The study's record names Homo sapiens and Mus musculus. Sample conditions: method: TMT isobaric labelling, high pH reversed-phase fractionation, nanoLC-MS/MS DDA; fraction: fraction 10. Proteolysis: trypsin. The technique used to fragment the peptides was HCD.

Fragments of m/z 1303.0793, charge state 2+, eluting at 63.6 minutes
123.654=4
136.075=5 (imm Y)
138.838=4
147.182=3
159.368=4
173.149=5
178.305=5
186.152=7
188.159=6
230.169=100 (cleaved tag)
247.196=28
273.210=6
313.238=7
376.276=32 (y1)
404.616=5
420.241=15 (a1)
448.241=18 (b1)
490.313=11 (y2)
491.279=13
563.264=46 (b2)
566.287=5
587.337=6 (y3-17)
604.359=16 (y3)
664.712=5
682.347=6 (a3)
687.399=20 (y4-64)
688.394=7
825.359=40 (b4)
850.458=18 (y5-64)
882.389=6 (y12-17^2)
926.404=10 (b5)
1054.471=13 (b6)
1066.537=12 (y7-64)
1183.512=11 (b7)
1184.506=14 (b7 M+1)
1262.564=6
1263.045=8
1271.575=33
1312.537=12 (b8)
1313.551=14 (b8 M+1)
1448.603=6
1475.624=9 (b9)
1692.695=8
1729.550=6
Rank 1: [TMT6plex]-W[Dioxidation]DFDTQEEYSEYM[Oxidation]NNK[TMT6plex]
Match probability: 90%
Lower-ranked matches: n/a
Calculated mass: 2604.1368 Da
Matched intensity: 70%
Cleavages seen: 11 of 15
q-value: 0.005
Order taken from the database: F3-D4, S10-M13